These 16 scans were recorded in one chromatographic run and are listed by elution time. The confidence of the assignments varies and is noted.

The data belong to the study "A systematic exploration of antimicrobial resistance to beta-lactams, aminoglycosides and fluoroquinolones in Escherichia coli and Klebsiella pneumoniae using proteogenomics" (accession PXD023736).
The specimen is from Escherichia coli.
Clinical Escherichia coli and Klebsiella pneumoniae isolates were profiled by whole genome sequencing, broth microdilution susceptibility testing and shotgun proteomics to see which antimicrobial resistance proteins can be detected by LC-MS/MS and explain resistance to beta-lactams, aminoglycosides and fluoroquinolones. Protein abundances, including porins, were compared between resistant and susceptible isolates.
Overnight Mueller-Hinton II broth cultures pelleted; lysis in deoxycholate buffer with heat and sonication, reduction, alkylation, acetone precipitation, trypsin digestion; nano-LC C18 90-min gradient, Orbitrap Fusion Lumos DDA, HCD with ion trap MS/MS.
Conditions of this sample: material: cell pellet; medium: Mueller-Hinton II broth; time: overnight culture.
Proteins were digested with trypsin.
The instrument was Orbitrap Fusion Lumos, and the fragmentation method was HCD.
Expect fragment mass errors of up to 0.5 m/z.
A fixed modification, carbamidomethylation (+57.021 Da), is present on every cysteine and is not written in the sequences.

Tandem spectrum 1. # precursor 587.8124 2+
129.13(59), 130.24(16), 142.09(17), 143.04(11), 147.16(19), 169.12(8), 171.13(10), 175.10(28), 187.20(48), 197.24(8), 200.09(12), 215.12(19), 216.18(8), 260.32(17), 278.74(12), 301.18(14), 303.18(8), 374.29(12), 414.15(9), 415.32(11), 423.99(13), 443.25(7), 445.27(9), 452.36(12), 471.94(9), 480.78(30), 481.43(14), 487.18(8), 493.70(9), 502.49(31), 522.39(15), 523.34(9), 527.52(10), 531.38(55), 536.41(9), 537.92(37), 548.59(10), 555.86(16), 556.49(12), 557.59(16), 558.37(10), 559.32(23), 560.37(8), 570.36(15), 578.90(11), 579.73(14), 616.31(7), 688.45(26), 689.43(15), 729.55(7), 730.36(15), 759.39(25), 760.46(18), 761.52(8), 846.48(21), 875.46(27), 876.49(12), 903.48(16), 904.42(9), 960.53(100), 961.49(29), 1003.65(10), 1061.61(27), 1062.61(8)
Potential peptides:
  LTGGSAENAAKR (prob. 99%)
Modified residues: none
Monoisotopic mass: 1173.6102 Da
Mass error: +0.0 ppm
Matched intensity: 51%
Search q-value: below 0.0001
Measured neutral mass: 1173.610 Da
Peak labels: 175.10 y1; 187.20 a2; 197.24 b2-H2O; 215.12 b2; 301.18 a4; 303.18 y2; 374.29 y3; 443.25 y9-H2O²⁺; 445.27 y4; 452.36 y9²⁺; 480.78 y10²⁺; 487.18 b6; 531.38 y11²⁺; 559.32 y5; 560.37 y5 13C; 578.90 p-H2O²⁺; 616.31 b7; 688.45 y6; 730.36 b8; 759.39 y7; 846.48 y8; 903.48 y9; 904.42 y9 13C; 960.53 y10; 961.49 y10 13C; 1061.61 y11; 1062.61 y11 13C

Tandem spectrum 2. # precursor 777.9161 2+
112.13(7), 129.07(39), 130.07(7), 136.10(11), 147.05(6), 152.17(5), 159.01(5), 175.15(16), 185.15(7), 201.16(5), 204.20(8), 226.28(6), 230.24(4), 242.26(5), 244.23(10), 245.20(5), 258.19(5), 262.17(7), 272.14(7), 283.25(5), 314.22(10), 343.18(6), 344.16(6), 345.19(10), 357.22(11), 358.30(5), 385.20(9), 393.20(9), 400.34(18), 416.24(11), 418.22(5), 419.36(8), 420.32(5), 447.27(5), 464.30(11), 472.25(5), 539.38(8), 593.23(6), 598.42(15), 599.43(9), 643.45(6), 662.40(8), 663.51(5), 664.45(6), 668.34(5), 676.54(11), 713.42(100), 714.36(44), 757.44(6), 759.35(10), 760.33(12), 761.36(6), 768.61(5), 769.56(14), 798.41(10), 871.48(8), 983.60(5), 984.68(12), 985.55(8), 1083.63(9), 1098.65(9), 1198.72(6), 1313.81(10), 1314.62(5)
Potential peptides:
  KLDDVLNNRAPDGK (prob. 99%)
Modified residues: none
Monoisotopic mass: 1553.8162 Da
Mass error: +1.0 ppm
Matched intensity: 42%
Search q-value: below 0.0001
Measured neutral mass: 1553.818 Da
Peak labels: 129.07 y1-H2O; 147.05 y1; 204.20 y2; 242.26 b2; 357.22 b3; 416.24 y4; 472.25 b4; 643.45 y6; 676.54 b12²⁺; 713.42 y13²⁺; 757.44 y7; 798.41 b7; 871.48 y8; 984.68 y9; 985.55 y9 13C; 1083.63 y10; 1198.72 y11; 1313.81 y12; 1314.62 y12 13C

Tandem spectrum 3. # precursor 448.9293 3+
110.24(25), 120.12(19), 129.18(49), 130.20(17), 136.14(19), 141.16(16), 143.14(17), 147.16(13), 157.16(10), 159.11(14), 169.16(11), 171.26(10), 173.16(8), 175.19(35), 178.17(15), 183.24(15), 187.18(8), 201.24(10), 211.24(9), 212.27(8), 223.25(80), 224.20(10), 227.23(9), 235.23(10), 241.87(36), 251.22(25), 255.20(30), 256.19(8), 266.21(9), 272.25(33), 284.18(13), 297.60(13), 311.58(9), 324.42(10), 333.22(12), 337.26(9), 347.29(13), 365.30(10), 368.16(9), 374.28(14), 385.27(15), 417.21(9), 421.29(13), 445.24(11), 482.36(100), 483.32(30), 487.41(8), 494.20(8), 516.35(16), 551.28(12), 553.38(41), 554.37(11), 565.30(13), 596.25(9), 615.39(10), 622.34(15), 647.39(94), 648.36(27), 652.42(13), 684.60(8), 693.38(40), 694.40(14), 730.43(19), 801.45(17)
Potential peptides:
  KHGDLAAVAPLPR (prob. 99%)
Modified residues: none
Monoisotopic mass: 1343.7674 Da
Mass error: -1.0 ppm
Matched intensity: 39%
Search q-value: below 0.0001
Measured neutral mass: 1343.766 Da
Peak labels: 110.24 immonium H; 157.16 y1-H2O; 175.19 y1; 241.87 y4²⁺; 255.20 y2-NH3; 266.21 b2; 272.25 y2; 347.29 b7²⁺; 385.27 y3; 482.36 y4; 483.32 y4 13C; 551.28 b5; 553.38 y5; 554.37 y5 13C; 622.34 b6; 652.42 y6; 693.38 b7; 694.40 b7 13C

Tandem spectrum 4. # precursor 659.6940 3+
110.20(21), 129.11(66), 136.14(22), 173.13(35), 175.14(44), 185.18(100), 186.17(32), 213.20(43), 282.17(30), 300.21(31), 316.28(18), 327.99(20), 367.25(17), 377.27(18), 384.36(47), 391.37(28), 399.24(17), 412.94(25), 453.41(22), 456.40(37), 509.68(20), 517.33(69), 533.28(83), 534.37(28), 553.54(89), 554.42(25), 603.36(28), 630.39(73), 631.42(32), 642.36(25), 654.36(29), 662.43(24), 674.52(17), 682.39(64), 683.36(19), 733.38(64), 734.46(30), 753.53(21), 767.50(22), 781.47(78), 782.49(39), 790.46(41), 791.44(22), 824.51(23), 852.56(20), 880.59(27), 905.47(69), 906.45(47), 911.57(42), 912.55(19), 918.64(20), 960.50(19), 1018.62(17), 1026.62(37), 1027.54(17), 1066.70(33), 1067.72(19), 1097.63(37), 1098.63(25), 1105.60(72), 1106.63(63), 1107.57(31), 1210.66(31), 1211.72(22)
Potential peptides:
  GNARPSVVVADSGHLTQLR (prob. 99%)
Modified residues: none
Monoisotopic mass: 1976.0552 Da
Mass error: +2.5 ppm
Matched intensity: 41%
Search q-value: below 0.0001
Measured neutral mass: 1976.060 Da
Peak labels: 110.20 immonium H; 175.14 y1; 384.36 y6²⁺; 391.37 b8²⁺; 399.24 b4; 412.94 y7²⁺; 456.40 y8²⁺; 517.33 y4; 630.39 y5; 631.42 y5 13C; 674.52 b14²⁺; 682.39 b7; 683.36 b7 13C; 767.50 y6; 781.47 b8 or b16²⁺; 824.51 y7; 880.59 b9; 911.57 y8; 912.55 y8 13C; 960.50 y18²⁺; 1026.62 y9; 1027.54 y9 13C; 1066.70 b11; 1067.72 b11 13C; 1097.63 y10; 1098.63 y10 13C; 1210.66 b13; 1211.72 b13 13C

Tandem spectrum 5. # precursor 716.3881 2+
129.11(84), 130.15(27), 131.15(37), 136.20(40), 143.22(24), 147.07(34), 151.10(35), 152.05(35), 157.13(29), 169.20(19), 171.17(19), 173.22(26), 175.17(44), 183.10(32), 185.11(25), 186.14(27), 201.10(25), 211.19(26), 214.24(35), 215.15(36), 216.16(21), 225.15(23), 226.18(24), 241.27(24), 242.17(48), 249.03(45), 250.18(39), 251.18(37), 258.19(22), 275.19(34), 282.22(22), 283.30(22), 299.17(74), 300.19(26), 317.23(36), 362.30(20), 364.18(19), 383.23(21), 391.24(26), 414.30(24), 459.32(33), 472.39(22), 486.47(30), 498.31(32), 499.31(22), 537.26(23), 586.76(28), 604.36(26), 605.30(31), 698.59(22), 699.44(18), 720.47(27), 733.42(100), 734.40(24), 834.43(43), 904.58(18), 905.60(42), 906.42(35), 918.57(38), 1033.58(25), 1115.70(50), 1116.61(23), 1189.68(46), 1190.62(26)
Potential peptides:
  KGMPIATPVFDGAK (prob. 99%)
Modified residues: none
Monoisotopic mass: 1430.7592 Da
Mass error: +1.7 ppm
Matched intensity: 34%
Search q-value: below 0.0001
Measured neutral mass: 1430.762 Da
Peak labels: 129.11 y1-H2O; 147.07 y1; 169.20 b2-NH3; 186.14 b2; 201.10 y2-NH3; 258.19 y3-NH3; 275.19 y3; 299.17 b3-H2O; 317.23 b3; 414.30 b4; 537.26 y5; 699.44 b7; 733.42 y7; 734.40 y7 13C; 834.43 y8; 905.60 y9; 1115.70 y11; 1116.61 y11 13C

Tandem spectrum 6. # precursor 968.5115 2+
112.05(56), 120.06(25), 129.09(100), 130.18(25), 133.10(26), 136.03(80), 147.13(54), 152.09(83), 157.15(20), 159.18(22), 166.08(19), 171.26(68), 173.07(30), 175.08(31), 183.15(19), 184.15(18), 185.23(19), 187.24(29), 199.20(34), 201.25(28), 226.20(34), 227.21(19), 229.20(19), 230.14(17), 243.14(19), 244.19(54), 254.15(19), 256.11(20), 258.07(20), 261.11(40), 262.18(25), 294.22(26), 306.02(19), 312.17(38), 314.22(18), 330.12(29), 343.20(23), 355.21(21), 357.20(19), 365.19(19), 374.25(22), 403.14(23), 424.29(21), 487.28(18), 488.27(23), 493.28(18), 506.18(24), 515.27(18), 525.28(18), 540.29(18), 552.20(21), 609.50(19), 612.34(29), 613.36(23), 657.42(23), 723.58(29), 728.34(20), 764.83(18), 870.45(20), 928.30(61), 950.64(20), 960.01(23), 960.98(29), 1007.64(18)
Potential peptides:
  VTATYSLRDDGGLNVINK (prob. 90%)
Modified residues: none
Monoisotopic mass: 1935.0062 Da
Mass error: +1.2 ppm
Matched intensity: 30%
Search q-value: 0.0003
Measured neutral mass: 1935.008 Da
Peak labels: 129.09 y1-H2O; 136.03 immonium Y; 147.13 y1; 173.07 a2; 183.15 b2-H2O; 201.25 b2; 243.14 y2-H2O; 244.19 a3; 254.15 b3-H2O; 261.11 y2; 355.21 b4-H2O; 357.20 y3-NH3; 374.25 y3; 657.42 y12²⁺; 1007.64 b9

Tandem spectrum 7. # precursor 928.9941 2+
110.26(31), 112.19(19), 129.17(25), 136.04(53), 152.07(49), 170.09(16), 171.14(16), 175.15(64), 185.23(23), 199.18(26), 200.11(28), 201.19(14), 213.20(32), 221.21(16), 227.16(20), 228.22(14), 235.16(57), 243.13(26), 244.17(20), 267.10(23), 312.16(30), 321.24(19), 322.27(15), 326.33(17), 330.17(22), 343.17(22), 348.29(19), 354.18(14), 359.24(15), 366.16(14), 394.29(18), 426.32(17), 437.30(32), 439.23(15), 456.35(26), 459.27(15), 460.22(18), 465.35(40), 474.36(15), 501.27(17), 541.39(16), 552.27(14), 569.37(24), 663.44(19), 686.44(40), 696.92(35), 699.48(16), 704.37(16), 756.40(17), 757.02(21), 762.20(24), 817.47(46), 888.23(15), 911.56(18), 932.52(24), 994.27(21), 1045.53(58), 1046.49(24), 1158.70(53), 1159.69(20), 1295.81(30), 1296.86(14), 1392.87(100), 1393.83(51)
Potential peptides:
  VVEHPHILDIAQQAMR (prob. 99%)
Modified residues: none
Monoisotopic mass: 1855.9727 Da
Mass error: +0.5 ppm
Matched intensity: 44%
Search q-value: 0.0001
Measured neutral mass: 1855.974 Da
Peak labels: 110.26 immonium H; 175.15 y1; 199.18 b2; 359.24 y3-H2O; 437.30 a4; 465.35 b4; 686.44 y6-H2O; 696.92 y12²⁺; 699.48 b6; 704.37 y6; 817.47 y7; 932.52 y8; 1045.53 y9; 1046.49 y9 13C; 1158.70 y10; 1159.69 y10 13C; 1295.81 y11; 1296.86 y11 13C; 1392.87 y12; 1393.83 y12 13C

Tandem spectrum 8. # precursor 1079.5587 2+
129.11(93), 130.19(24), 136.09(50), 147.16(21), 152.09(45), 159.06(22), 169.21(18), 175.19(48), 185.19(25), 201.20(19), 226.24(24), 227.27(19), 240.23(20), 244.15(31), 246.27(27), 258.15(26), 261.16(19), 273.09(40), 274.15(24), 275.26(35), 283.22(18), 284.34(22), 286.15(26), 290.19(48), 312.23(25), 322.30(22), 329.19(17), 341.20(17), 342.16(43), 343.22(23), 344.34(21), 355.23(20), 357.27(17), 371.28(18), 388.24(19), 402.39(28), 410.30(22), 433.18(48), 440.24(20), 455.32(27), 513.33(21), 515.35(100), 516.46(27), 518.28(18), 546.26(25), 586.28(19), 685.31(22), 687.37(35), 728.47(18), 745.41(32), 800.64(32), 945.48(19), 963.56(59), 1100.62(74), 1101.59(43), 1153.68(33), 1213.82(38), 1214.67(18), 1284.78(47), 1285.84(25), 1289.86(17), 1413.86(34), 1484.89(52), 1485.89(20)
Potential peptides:
  SANCLKAEAIHYIGDLVQR (prob. 99%)
Modified residues: only the fixed ones
Monoisotopic mass: 2157.1001 Da
Mass error: +1.3 ppm
Matched intensity: 50%
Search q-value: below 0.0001
Measured neutral mass: 2157.103 Da
Peak labels: 136.09 immonium Y; 159.06 b2; 175.19 y1; 273.09 b3; 286.15 y2-NH3; 402.39 y3; 433.18 b4; 515.35 y4; 516.46 y4 13C; 518.28 a5; 546.26 b5; 687.37 y6; 728.47 b7-NH3; 745.41 b7; 800.64 y7; 945.48 b9; 963.56 y8; 1100.62 y9; 1101.59 y9 13C; 1213.82 y10; 1214.67 y10 13C; 1284.78 y11; 1285.84 y11 13C; 1413.86 y12; 1484.89 y13; 1485.89 y13 13C

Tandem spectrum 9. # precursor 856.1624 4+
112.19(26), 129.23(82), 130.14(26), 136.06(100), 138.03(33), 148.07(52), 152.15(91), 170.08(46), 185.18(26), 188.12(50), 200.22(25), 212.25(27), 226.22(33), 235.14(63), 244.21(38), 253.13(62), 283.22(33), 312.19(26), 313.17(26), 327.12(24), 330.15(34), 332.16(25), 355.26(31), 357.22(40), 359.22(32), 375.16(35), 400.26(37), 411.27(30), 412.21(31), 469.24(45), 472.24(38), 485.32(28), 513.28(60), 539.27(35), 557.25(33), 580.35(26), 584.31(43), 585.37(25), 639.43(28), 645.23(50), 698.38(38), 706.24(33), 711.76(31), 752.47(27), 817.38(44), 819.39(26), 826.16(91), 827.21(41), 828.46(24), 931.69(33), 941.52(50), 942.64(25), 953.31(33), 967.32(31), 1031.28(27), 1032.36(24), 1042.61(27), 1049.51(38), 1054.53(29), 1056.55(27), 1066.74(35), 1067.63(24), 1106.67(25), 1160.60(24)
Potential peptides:
  HDFIANGGELKPQENPNAQAIQDDLKDIDSE (prob. 99%)
Modified residues: none
Monoisotopic mass: 3420.6070 Da
Mass error: +3.9 ppm
Matched intensity: 35%
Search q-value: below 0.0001
Measured neutral mass: 3420.620 Da
Peak labels: 148.07 y1; 235.14 y2; 253.13 b2; 332.16 y3-H2O; 400.26 b3; 485.32 a4; 513.28 b4; 584.31 b5; 698.38 b6; 706.24 y6; 819.39 y7; 826.16 b15²⁺; 931.69 b17²⁺; 941.52 b9; 942.64 b9 13C; 967.32 b18²⁺; 1031.28 b19²⁺; 1049.51 y9; 1054.53 b10; 1066.74 b20²⁺; 1160.60 y10-NH3

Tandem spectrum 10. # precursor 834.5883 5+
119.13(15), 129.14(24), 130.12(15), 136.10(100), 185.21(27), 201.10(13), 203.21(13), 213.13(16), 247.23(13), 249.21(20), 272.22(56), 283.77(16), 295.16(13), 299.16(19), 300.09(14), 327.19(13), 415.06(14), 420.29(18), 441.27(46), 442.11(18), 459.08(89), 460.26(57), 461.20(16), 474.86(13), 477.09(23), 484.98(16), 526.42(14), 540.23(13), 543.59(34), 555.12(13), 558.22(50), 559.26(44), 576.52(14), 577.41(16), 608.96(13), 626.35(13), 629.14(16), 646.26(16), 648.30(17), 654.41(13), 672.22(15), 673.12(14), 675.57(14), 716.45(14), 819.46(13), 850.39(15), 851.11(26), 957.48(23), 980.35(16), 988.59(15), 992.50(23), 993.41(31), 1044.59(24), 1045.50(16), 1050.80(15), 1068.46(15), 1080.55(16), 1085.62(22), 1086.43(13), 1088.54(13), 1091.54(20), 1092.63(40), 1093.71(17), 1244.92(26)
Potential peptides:
  MYGEKQENVYYYITTLNENYHMPAMPEGAEEGIRK (prob. 60%)
Measured neutral mass: 4167.905 Da
Peak labels: 129.14 y1-H2O; 136.10 immonium Y; 295.16 b2; 540.23 b9²⁺; 543.59 y10²⁺; 608.96 y11²⁺; 980.35 b8; 988.59 y9; 1068.46 y10-NH3; 1085.62 y10; 1086.43 y10 13C; 1244.92 y22²⁺

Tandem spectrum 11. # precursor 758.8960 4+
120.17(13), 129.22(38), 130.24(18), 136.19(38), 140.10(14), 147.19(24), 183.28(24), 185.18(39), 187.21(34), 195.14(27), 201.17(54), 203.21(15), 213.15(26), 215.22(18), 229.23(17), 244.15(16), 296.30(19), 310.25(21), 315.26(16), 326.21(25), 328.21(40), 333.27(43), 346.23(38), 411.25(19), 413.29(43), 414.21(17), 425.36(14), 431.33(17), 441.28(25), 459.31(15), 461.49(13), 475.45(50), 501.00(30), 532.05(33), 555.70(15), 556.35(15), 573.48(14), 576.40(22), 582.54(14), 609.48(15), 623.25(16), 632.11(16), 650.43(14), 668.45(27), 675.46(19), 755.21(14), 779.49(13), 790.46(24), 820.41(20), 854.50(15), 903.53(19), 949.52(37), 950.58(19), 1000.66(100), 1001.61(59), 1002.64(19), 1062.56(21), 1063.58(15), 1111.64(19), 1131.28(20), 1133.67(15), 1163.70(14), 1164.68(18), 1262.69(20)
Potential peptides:
  ETDIVTLPIQHDSAAELAQPLDVKDWK (prob. 90%)
Modified residues: none
Monoisotopic mass: 3031.5502 Da
Mass error: +1.5 ppm
Matched intensity: 39%
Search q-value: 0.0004
Measured neutral mass: 3031.555 Da
Peak labels: 129.22 y1-H2O; 147.19 y1; 203.21 a2; 213.15 b2-H2O; 315.26 y2-H2O; 328.21 b3-H2O; 333.27 y2; 346.23 b3; 431.33 a4 or y3-NH3; 441.28 b4-H2O; 459.31 b4; 501.00 y8²⁺; 576.40 y4; 675.46 y5; 790.46 y6; 903.53 y7; 1000.66 y8; 1001.61 y8 13C; 1111.64 y9-NH3; 1131.28 y20²⁺

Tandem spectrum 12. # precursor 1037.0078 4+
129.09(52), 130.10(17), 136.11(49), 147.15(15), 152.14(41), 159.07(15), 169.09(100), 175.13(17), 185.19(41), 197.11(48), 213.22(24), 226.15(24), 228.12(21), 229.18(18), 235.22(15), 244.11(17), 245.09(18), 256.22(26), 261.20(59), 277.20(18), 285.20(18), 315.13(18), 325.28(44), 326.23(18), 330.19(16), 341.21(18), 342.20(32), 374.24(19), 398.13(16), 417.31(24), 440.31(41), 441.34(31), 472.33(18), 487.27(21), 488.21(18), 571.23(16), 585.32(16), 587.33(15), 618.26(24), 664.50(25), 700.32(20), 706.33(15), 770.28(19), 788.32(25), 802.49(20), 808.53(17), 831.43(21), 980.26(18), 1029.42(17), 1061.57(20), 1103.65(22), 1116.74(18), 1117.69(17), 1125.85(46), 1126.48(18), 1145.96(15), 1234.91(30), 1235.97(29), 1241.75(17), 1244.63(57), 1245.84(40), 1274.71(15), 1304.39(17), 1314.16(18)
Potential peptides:
  AGVPVQDMEMWQFHPTGIAGAGVLVTEGCRGEGGYLLNK (prob. 90%)
Modified residues: only the fixed ones
Monoisotopic mass: 4143.9969 Da
Mass error: +1.3 ppm
Matched intensity: 27%
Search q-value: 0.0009
Measured neutral mass: 4144.002 Da
Peak labels: 129.09 b2; 136.11 immonium Y; 147.15 y1; 159.07 immonium W; 228.12 b3; 244.11 y2-NH3 or y4²⁺; 261.20 y2; 325.28 b4; 374.24 y3; 487.27 y4; 1103.65 b21-H2O²⁺; 1116.74 y31³⁺; 1244.63 b11; 1274.71 y35³⁺; 1314.16 y26²⁺

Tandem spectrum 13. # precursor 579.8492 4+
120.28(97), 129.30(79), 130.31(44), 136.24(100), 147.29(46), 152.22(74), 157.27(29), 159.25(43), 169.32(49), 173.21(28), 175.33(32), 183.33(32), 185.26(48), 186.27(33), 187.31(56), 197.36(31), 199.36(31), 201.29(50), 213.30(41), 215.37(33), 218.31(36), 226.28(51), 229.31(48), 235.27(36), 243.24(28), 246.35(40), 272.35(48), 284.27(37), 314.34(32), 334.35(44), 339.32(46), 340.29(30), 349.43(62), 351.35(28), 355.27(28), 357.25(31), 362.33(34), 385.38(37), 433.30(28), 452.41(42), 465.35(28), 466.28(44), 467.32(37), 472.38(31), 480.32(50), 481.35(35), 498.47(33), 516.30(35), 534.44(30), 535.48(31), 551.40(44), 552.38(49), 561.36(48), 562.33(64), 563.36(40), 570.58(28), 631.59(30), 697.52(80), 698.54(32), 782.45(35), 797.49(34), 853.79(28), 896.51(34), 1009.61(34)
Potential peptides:
  AGGAGALLVSRPLDIDLPQLIVK (prob. 99%)
Modified residues: none
Monoisotopic mass: 2315.3577 Da
Mass error: +4.3 ppm
Matched intensity: 15%
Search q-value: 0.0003
Measured neutral mass: 2315.368 Da
Peak labels: 147.29 y1; 246.35 y2; 314.34 b5; 385.38 b6; 472.38 y4; 498.47 b7; 697.52 y6; 698.54 y6 13C; 797.49 b10; 853.79 y15²⁺

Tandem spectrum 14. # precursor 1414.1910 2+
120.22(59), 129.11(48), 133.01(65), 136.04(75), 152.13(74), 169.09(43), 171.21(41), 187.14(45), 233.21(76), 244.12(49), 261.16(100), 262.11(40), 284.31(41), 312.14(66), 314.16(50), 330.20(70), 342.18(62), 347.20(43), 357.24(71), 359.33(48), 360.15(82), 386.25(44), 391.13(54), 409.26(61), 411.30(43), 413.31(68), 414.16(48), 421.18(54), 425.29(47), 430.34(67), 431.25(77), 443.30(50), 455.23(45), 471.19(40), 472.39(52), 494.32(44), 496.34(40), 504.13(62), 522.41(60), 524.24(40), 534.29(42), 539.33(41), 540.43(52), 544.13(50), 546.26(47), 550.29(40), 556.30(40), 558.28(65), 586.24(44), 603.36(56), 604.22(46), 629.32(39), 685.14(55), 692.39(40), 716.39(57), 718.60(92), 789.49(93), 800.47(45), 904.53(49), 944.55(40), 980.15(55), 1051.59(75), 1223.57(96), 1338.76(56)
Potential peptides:
  LFCTLGGNIETVAIDGDFDACQALVK (prob. 99%)
Modified residues: only the fixed ones
Monoisotopic mass: 2826.3568 Da
Mass error: +3.8 ppm
Matched intensity: 32%
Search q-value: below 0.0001
Measured neutral mass: 2826.367 Da
Peak labels: 120.22 immonium F; 129.11 y1-H2O; 233.21 a2; 261.16 b2; 359.33 y3; 421.18 b3; 430.34 y4; 522.41 b4; 540.43 y5-H2O; 558.28 y5; 692.39 b6; 718.60 y6; 789.49 y7; 904.53 y8; 1051.59 y9; 1223.57 y11; 1338.76 y12

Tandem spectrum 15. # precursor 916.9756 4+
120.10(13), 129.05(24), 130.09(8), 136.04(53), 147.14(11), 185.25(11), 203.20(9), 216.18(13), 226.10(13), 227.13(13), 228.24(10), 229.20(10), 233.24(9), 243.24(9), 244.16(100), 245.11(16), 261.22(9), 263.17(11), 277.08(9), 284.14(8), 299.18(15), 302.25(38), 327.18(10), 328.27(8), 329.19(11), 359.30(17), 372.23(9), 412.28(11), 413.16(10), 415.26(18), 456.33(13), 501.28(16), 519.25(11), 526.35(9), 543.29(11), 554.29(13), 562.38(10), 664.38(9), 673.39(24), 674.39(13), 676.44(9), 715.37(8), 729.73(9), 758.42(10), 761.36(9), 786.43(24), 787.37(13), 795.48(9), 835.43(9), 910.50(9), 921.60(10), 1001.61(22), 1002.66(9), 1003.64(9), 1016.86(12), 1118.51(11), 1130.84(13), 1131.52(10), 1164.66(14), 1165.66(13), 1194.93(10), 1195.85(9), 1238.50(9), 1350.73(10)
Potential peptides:
  SDVLFNFNKATLKPEGQAALDQLYSQLSNLDPK (prob. 99%)
Modified residues: none
Monoisotopic mass: 3663.8784 Da
Mass error: -1.4 ppm
Matched intensity: 55%
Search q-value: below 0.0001
Measured neutral mass: 3663.873 Da
Peak labels: 120.10 immonium F; 136.04 immonium Y; 147.14 y1; 203.20 b2; 244.16 y2; 284.14 b3-H2O; 302.25 b3; 359.30 y3; 415.26 b4; 501.28 y9²⁺; 562.38 b5; 673.39 y6; 674.39 y6 13C; 786.43 y7; 787.37 y7 13C; 795.48 a7; 910.50 y25³⁺; 1001.61 y9; 1002.66 y9 13C; 1016.86 b19²⁺; 1118.51 b10-H2O; 1130.84 b21²⁺; 1164.66 y10; 1165.66 y10 13C; 1194.93 b22²⁺; 1350.73 b12

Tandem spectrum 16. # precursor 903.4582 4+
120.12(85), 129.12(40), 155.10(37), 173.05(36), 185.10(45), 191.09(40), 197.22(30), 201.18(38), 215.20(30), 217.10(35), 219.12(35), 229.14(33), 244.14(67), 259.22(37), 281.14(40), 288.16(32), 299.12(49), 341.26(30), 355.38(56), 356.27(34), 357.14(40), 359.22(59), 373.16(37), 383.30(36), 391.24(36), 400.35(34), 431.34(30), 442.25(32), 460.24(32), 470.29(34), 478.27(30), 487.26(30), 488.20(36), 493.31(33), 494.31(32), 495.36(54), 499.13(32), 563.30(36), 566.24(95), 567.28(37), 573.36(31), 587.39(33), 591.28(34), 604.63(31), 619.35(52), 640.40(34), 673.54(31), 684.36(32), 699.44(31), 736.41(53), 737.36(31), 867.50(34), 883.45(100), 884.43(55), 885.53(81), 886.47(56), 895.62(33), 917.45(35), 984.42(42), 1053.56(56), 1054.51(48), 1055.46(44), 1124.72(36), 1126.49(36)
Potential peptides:
  FAGDDLPSNPVACALAIADKMDTLAGIFGIGQHPK (prob. 90%)
Modified residues: only the fixed ones
Monoisotopic mass: 3609.7960 Da
Mass error: +2.1 ppm
Matched intensity: 32%
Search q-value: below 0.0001
Measured neutral mass: 3609.804 Da
Peak labels: 120.12 immonium F; 129.12 y1-H2O; 191.09 a2; 219.12 b2; 244.14 y2; 391.24 b4; 566.24 y5; 567.28 y5 13C; 619.35 b6 or y12²⁺; 736.41 y7; 737.36 y7 13C; 883.45 y8; 884.43 y8 13C; 917.45 b9; 1053.56 y10; 1124.72 y11